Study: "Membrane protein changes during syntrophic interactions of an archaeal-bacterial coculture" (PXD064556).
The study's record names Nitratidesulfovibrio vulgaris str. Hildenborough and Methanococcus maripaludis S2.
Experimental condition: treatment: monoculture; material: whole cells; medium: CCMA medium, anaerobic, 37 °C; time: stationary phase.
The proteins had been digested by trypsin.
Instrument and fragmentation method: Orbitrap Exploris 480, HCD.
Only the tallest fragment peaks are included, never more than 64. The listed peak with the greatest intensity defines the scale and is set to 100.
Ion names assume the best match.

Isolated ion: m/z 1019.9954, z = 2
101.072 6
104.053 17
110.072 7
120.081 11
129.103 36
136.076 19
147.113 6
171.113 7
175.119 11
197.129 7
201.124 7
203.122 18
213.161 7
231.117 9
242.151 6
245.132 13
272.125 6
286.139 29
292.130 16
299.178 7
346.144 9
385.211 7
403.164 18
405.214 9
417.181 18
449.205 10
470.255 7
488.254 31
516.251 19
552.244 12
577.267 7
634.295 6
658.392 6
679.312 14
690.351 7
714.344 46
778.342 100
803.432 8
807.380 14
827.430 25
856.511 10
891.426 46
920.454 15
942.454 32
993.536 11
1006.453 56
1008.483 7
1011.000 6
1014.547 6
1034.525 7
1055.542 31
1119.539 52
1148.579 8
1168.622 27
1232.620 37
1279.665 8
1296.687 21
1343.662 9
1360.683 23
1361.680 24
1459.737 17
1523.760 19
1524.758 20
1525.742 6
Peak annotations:
y1: 175.119
y4: 552.244
y6: 778.342
y7: 891.426
y8: 1006.453
y9: 1119.539
y10: 1232.620
y11: 1360.683
y12: 1523.760
b2: 231.117
b3: 346.144
b4: 403.164
b5: 516.251
b6: 679.312
b7: 807.380
b8: 920.454
b10: 1148.579
y6-CH4SO: 714.344
y7-CH4SO: 827.430
y8-CH4SO: 942.454
y9-CH4SO: 1055.542
y10-CH4SO: 1168.622
y11-CH4SO: 1296.687
y11-NH3: 1343.662
y12-CH4SO: 1459.737
a2: 203.122
a5: 488.254
p-H2O(2+): 1011.000
internal-GL: 171.113
internal-QL: 242.151
internal-VDG: 272.125
internal-DGL: 286.139
internal-YQ: 292.130
internal-VDGL: 385.211
internal-LYQ: 405.214
internal-DGLY: 449.205
imm(Q): 101.072
imm(M): 104.053
imm(Y): 136.076
y11 iso1: 1361.680
y12 iso1: 1524.758
Best candidate: MVDGLYQLLDLPETEM[Oxidation]R (0.99)
Modified residues: oxidation on M16; Explained intensity: 81%; Backbone bonds with an ion: 12 of 16; Source protein: ATP/GTP-binding site motif A (P-loop):ABC transporter:AAA ATPase (MMP1630, Q6LWS6); Location: 384-400; Taxon: Methanococcus maripaludis; Measured neutral mass: 2037.976 Da; Order taken from the database: M1-V2, P12-E13, T14-M16